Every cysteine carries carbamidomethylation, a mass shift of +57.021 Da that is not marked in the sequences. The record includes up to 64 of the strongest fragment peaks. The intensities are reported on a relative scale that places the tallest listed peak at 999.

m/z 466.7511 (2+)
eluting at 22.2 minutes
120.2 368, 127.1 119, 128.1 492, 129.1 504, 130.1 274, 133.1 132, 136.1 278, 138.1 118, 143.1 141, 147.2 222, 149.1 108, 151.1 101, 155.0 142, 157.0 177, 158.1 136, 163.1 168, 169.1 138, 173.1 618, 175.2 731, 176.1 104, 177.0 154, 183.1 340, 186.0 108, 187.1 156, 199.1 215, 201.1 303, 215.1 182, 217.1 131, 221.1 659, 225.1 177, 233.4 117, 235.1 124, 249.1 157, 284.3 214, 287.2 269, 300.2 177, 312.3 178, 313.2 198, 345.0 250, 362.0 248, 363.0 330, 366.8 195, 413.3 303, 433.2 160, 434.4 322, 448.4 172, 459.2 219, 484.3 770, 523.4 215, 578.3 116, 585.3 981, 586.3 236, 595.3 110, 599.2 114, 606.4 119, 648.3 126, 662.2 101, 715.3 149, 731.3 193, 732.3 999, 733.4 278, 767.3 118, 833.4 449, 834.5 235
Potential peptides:
#1 VTFTATHR (0.99)
Modified residues: none
Calculated monoisotopic mass: 931.4876 Da
Matched intensity: 43%
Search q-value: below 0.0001
Observed mass: 931.488 Da
Peak assignments: immonium F (120.2) | a2 (173.1) | y1 (175.2) | b2-H2O (183.1) | b2 (201.1) | y2 (312.3) | y6++ (366.8) | y3 (413.3) | y4 (484.3) | y5 (585.3) | y5 isotope (586.3) | y6-NH3 (715.3) | y6 (732.3) | y6 isotope (733.4) | y7 (833.4) | y7 isotope (834.5)

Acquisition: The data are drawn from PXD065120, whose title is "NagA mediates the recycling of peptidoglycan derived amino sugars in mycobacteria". Species: Mycolicibacterium smegmatis. Conditions of this sample: material: whole cells; medium: Middlebrook 7H9; time: mid-exponential phase (OD600 0.8); genotype: nagA deletion mutant. The peptides come from proteins digested with trypsin. Spectra were acquired on Orbitrap Fusion. The fragment scans are low resolution (about ±0.5 m/z).